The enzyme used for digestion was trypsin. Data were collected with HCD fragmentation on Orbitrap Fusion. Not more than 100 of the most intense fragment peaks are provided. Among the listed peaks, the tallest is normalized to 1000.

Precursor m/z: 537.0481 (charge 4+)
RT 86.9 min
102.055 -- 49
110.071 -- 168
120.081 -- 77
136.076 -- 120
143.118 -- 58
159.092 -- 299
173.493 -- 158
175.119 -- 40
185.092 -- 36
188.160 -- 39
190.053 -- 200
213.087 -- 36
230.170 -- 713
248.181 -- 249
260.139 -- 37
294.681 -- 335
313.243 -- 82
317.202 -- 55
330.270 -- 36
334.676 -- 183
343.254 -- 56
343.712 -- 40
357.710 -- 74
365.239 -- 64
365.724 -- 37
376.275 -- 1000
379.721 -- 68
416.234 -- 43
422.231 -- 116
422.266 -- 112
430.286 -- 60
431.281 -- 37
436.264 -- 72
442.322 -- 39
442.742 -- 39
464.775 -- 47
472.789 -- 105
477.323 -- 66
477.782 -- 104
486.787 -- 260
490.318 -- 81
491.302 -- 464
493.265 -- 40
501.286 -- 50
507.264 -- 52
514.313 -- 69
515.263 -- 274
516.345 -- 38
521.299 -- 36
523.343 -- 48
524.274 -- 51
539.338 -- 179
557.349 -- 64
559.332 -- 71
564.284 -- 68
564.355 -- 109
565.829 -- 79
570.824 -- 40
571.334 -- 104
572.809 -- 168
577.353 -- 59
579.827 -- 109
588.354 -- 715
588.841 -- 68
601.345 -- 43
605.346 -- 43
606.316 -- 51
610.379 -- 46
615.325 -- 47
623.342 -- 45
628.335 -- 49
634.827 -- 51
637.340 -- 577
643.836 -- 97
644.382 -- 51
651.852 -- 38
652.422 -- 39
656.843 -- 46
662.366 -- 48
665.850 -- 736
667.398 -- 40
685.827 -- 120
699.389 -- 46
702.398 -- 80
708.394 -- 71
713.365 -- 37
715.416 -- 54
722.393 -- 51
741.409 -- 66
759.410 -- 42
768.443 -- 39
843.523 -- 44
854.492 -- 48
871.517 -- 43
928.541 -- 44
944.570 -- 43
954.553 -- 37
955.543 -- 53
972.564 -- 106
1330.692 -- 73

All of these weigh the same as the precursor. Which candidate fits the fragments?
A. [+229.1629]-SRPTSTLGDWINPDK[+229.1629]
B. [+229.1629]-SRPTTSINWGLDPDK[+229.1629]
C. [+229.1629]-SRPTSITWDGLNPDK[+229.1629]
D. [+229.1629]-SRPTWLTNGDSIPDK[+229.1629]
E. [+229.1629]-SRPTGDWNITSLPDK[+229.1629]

Answer: C
b and y ions matched in the spectrum: 14 for A, 7 for B, 16 for C, 5 for D and 7 for E.

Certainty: 99%
Ions assigned:
159.09: imm W
185.09: internal PD-CO
213.09: internal PD
230.17: intact tag
294.68: y3++
317.20: b1
376.28: y1
379.72: b5++
436.26: b6++
477.78: b7-H2O++
486.79: b7++
491.30: y2
570.82: b8-H2O++
571.33: y3-NH3
579.83: b8++
588.35: y3
628.34: b9-H2O++
637.34: b9++
656.84: b10-H2O++
665.85: b10++
702.40: y4
722.39: b11++
741.41: b5-NH3
843.52: a6
854.49: b6-NH3
871.52: b6
944.57: a7
954.55: b7-H2O
955.54: b7-NH3
972.56: b7
1330.69: b10